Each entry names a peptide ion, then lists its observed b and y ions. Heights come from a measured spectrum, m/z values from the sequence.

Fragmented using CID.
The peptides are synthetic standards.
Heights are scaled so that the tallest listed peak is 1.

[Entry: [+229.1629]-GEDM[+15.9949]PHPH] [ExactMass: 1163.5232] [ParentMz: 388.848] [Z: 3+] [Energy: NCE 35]
m/z = 156.077 y = 0.09 assignment = y1,
m/z = 195.598 y = 0.04 assignment = y3(2+),
m/z = 244.124 y = 0.34 assignment = y4(2+),
m/z = 253.130 y = 0.49 assignment = y2,
m/z = 287.192 y = 0.07 assignment = b1,
m/z = 317.642 y = 0.37 assignment = y5(2+),
m/z = 375.155 y = 0.12 assignment = y6(2+),
m/z = 416.234 y = 0.18 assignment = b2,
m/z = 456.708 y = 0.30 assignment = b6(2+),
m/z = 487.241 y = 0.72 assignment = y4,
m/z = 505.234 y = 0.10 assignment = b7(2+),
m/z = 531.261 y = 1.00 assignment = b3,
m/z = 678.297 y = 0.16 assignment = b4
END

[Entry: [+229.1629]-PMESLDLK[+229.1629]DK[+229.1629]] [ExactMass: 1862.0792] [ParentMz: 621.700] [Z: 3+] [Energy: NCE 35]
m/z = 376.276 y = 0.34 assignment = y1,
m/z = 424.784 y = 0.03 assignment = y3(2+),
m/z = 458.263 y = 0.04 assignment = b2,
m/z = 481.326 y = 1.00 assignment = y4(2+),
m/z = 491.303 y = 0.06 assignment = y2,
m/z = 538.839 y = 0.05 assignment = y5(2+),
m/z = 587.306 y = 0.12 assignment = b3,
m/z = 595.381 y = 0.05 assignment = y6(2+),
m/z = 638.897 y = 0.11 assignment = y7(2+),
m/z = 674.338 y = 0.05 assignment = b4,
m/z = 686.899 y = 0.11 assignment = b8(2+),
m/z = 703.419 y = 0.05 assignment = y8(2+),
m/z = 744.413 y = 0.56 assignment = b9(2+),
m/z = 768.939 y = 0.08 assignment = y9(2+),
m/z = 787.422 y = 0.04 assignment = b5,
m/z = 848.561 y = 0.02 assignment = y3,
m/z = 902.449 y = 0.56 assignment = b6,
m/z = 961.645 y = 0.02 assignment = y4,
m/z = 1015.533 y = 0.02 assignment = b7,
m/z = 1076.672 y = 0.01 assignment = y5
END

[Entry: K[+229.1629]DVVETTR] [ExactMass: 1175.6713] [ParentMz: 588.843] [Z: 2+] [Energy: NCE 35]
m/z = 175.119 y = 0.07 assignment = y1,
m/z = 253.632 y = 0.01 assignment = y4(2+),
m/z = 276.167 y = 0.04 assignment = y2,
m/z = 336.218 y = 0.01 assignment = b4(2+),
m/z = 377.214 y = 0.34 assignment = y3,
m/z = 400.739 y = 0.04 assignment = b5(2+),
m/z = 410.214 y = 0.02 assignment = y7(2+),
m/z = 451.263 y = 0.02 assignment = b6(2+),
m/z = 473.292 y = 0.89 assignment = b2,
m/z = 501.787 y = 0.02 assignment = b7(2+),
m/z = 506.257 y = 0.05 assignment = y4,
m/z = 572.361 y = 0.28 assignment = b3,
m/z = 605.325 y = 0.04 assignment = y5,
m/z = 671.429 y = 0.26 assignment = b4,
m/z = 704.394 y = 1.00 assignment = y6,
m/z = 800.472 y = 0.49 assignment = b5,
m/z = 819.421 y = 0.02 assignment = y7,
m/z = 901.519 y = 0.08 assignment = b6,
m/z = 1002.567 y = 0.12 assignment = b7
END

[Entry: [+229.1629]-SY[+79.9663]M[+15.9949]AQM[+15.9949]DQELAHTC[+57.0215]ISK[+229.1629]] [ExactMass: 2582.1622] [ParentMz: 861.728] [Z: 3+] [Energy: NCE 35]
m/z = 317.202 y = 0.03 assignment = b1,
m/z = 376.276 y = 0.28 assignment = y1,
m/z = 419.239 y = 0.01 assignment = y5(2+),
m/z = 463.308 y = 0.36 assignment = y2,
m/z = 487.768 y = 0.37 assignment = y6(2+),
m/z = 523.287 y = 0.14 assignment = y7(2+),
m/z = 560.232 y = 0.07 assignment = b2,
m/z = 576.392 y = 0.18 assignment = y3,
m/z = 579.829 y = 0.16 assignment = y8(2+),
m/z = 644.350 y = 0.09 assignment = y9(2+),
m/z = 707.267 y = 0.08 assignment = b3,
m/z = 708.379 y = 0.44 assignment = y10(2+),
m/z = 736.422 y = 0.61 assignment = y4,
m/z = 765.893 y = 0.20 assignment = y11(2+),
m/z = 778.304 y = 0.14 assignment = b4,
m/z = 837.470 y = 1.00 assignment = y5,
m/z = 839.411 y = 0.27 assignment = y12(2+),
m/z = 873.857 y = 0.16 assignment = b12(2+),
m/z = 903.440 y = 0.04 assignment = y13(2+),
m/z = 906.363 y = 0.26 assignment = b5,
m/z = 924.381 y = 0.22 assignment = b13(2+),
m/z = 938.958 y = 0.06 assignment = y14(2+),
m/z = 974.529 y = 0.49 assignment = y6,
m/z = 1004.396 y = 0.13 assignment = b14(2+),
m/z = 1012.476 y = 0.03 assignment = y15(2+),
m/z = 1045.566 y = 0.28 assignment = y7,
m/z = 1053.398 y = 0.13 assignment = b6,
m/z = 1060.938 y = 0.21 assignment = b15(2+),
m/z = 1104.454 y = 0.31 assignment = b16(2+),
m/z = 1133.991 y = 0.04 assignment = y16(2+),
m/z = 1158.650 y = 0.10 assignment = y8,
m/z = 1168.425 y = 0.38 assignment = b7,
m/z = 1287.693 y = 0.03 assignment = y9,
m/z = 1296.484 y = 0.04 assignment = b8,
m/z = 1425.526 y = 0.05 assignment = b9,
m/z = 1530.778 y = 0.03 assignment = y11,
m/z = 1538.611 y = 0.07 assignment = b10,
m/z = 1609.648 y = 0.14 assignment = b11
END

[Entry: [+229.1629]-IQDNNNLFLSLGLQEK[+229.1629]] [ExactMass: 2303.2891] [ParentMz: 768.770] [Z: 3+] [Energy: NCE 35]
m/z = 253.163 y = 0.10 assignment = y2(2+),
m/z = 343.254 y = 0.10 assignment = b1,
m/z = 376.276 y = 0.78 assignment = y1,
m/z = 402.245 y = 0.02 assignment = y5(2+),
m/z = 458.787 y = 0.08 assignment = y6(2+),
m/z = 471.313 y = 0.02 assignment = b2,
m/z = 502.303 y = 0.08 assignment = y7(2+),
m/z = 505.318 y = 1.00 assignment = y2,
m/z = 558.845 y = 0.04 assignment = y8(2+),
m/z = 586.340 y = 0.06 assignment = b3,
m/z = 632.379 y = 0.12 assignment = y9(2+),
m/z = 633.377 y = 0.78 assignment = y3,
m/z = 688.921 y = 0.04 assignment = y10(2+),
m/z = 700.383 y = 0.06 assignment = b4,
m/z = 745.943 y = 0.10 assignment = y11(2+),
m/z = 802.964 y = 0.06 assignment = y12(2+),
m/z = 803.482 y = 0.94 assignment = y5,
m/z = 814.426 y = 0.06 assignment = b5,
m/z = 859.986 y = 0.02 assignment = y13(2+),
m/z = 916.567 y = 0.14 assignment = y6,
m/z = 917.499 y = 0.04 assignment = y14(2+),
m/z = 928.469 y = 0.06 assignment = b6,
m/z = 981.528 y = 0.06 assignment = y15(2+),
m/z = 1003.599 y = 0.14 assignment = y7,
m/z = 1041.553 y = 0.26 assignment = b7,
m/z = 1116.683 y = 0.06 assignment = y8,
m/z = 1188.621 y = 0.14 assignment = b8,
m/z = 1263.751 y = 0.02 assignment = y9,
m/z = 1301.705 y = 0.18 assignment = b9,
m/z = 1388.737 y = 0.08 assignment = b10,
m/z = 1501.821 y = 0.04 assignment = b11,
m/z = 1558.843 y = 0.02 assignment = b12,
m/z = 1671.927 y = 0.02 assignment = b13
END

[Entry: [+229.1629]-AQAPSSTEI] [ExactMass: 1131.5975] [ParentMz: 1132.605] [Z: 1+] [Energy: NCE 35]
m/z = 429.266 y = 0.66 assignment = b2,
m/z = 449.224 y = 0.01 assignment = y4,
m/z = 500.303 y = 0.88 assignment = b3,
m/z = 597.356 y = 0.09 assignment = b4,
m/z = 633.309 y = 0.21 assignment = y6,
m/z = 684.388 y = 0.22 assignment = b5,
m/z = 704.346 y = 0.10 assignment = y7,
m/z = 771.420 y = 0.25 assignment = b6,
m/z = 832.405 y = 0.03 assignment = y8,
m/z = 872.468 y = 0.42 assignment = b7,
m/z = 1001.510 y = 1.00 assignment = b8
END

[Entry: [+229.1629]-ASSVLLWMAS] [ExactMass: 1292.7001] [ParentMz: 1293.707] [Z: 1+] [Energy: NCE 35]
m/z = 388.239 y = 0.01 assignment = b2,
m/z = 475.271 y = 0.09 assignment = b3,
m/z = 574.340 y = 0.18 assignment = b4,
m/z = 687.424 y = 0.44 assignment = b5,
m/z = 800.508 y = 0.73 assignment = b6,
m/z = 986.587 y = 0.80 assignment = b7,
m/z = 1117.628 y = 0.84 assignment = b8,
m/z = 1188.665 y = 1.00 assignment = b9
END